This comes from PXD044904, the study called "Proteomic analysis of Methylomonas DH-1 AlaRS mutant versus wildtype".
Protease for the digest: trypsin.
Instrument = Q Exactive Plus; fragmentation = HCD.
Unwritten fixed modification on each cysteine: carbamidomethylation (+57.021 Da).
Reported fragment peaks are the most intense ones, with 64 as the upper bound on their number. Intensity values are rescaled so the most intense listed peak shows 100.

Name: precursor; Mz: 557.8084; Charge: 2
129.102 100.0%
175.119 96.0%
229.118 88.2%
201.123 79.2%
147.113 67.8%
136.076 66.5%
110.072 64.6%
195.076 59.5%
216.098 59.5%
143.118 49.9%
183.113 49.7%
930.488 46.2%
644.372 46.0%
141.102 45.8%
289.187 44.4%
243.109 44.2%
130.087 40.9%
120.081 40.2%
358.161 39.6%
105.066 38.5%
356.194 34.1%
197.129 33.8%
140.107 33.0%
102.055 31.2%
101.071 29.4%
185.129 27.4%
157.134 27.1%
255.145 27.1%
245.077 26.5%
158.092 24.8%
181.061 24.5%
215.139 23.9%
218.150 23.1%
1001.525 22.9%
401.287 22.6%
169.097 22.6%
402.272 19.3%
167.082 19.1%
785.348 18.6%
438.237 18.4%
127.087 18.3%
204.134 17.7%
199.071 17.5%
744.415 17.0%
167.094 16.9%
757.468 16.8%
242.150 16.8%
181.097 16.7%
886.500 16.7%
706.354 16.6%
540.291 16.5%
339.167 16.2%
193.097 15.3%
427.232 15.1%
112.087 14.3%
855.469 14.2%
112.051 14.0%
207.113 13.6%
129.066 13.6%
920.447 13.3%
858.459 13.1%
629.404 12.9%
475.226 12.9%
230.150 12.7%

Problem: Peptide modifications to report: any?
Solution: Nope.

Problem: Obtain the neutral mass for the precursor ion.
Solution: 1113.602 Da, found by subtracting 1.00728 from the m/z and multiplying the difference by 2.

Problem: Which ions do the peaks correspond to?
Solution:
y1 +K	147.113
y2 +A	218.150
y3 +A	289.187
y4 +I	402.272
y6 +NQ	644.372
y8 +EI	886.500
y9 +D	1001.525
b2 +LD	229.118
b3 +E	358.161
y1-H2O	129.102
y1-NH3	130.087
a2	201.123
INQ internal	356.194
NQIA internal	427.232
immonium Q	101.071
immonium E	102.055

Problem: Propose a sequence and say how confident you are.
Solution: {"LDEINQIAAK": "99%"}

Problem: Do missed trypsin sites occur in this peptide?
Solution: Missed cleavages: none.

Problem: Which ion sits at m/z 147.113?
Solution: The peak at m/z 147.113 comes from y1, that is, the last residue (K), charge 1+.

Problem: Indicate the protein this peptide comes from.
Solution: Cobalamin biosynthesis protein CobN (A1356_09855, A0AA91DDW3, Methylomonas koyamae), residues 656 to 665; number of other genes with the same peptide: 1.